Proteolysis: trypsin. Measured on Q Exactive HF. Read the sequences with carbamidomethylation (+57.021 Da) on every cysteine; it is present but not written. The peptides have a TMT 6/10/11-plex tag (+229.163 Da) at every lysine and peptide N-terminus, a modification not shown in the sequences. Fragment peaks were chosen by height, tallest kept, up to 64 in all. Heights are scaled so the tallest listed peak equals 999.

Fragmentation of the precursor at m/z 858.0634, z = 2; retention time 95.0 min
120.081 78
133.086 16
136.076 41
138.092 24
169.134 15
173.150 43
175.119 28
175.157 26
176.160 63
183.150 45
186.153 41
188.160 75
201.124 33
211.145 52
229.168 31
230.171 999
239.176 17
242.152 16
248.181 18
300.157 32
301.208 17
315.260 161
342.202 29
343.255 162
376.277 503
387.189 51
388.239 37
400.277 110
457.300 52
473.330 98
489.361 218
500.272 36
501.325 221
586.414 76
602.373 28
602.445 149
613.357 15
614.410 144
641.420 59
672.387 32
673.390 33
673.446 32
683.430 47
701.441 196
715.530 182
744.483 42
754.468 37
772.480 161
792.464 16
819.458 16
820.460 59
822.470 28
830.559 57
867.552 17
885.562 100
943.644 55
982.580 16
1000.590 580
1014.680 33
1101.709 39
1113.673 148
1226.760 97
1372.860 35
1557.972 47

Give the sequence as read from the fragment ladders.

In neutral form, the 2+ precursor at m/z 858.0634 has a mass of 1714.112 Da.

In the y series, reading runs from the C-terminus and begins at water plus a proton (19.018):
y1 376.277: +357.259 = K(+229.16)
y2 489.361: +113.084 = L/I
y3 602.445: +113.084 = L/I
y4 715.530: +113.085 = L/I
y5 830.559: +115.029 = D
y6 943.644: +113.085 = L/I
y7 1014.680: +71.036 = A
y8 1101.709: +87.029 = S
y? 1372.860: +271.151 = an unread stretch
From the last y ion to the whole peptide (MH+): 342.26 = L/I with the terminal +229.16

Reading the b ions from the N-terminus, with a proton (1.007) as the start:
b1 343.255: +342.248 = L/I with the terminal +229.16
b2 400.277: +57.022 = G
b3 501.325: +101.048 = T
b4 614.410: +113.085 = L/I
b5 701.441: +87.031 = S
b6 772.480: +71.039 = A
b7 885.562: +113.082 = L/I
b8 1000.590: +115.028 = D
b9 1113.673: +113.083 = L/I
b10 1226.760: +113.087 = L/I
Remainder from the last b ion to MH+ minus water: 470.35 = a gap that may be K(+229.16) + L/I (this step gives no order)

The matched peptide is LGTLSALDILIK, calculated mass 1714.101 Da. Note that the steps do not separate L from I.

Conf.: 0.99
Peak annotations: internal LS = 201.124, intact tag = 230.171, internal ALD = 300.157, a1 = 315.260, internal LDI = 342.202, b1 = 343.255, y1 = 376.277, internal SALD = 387.189, b2 = 400.277, a3 = 473.330, y2 = 489.361, b3 = 501.325, a4 = 586.414, y3 = 602.445, b4 = 614.410, a5 = 673.446, b5-H2O = 683.430, b5 = 701.441, y4 = 715.530, a6 = 744.483, b6-H2O = 754.468, b6 = 772.480, y5 = 830.559, b7-H2O = 867.552, b7 = 885.562, y6 = 943.644, b8-H2O = 982.580, b8 = 1000.590, y7 = 1014.680, y8 = 1101.709, b9 = 1113.673, b10 = 1226.760, y11 = 1372.860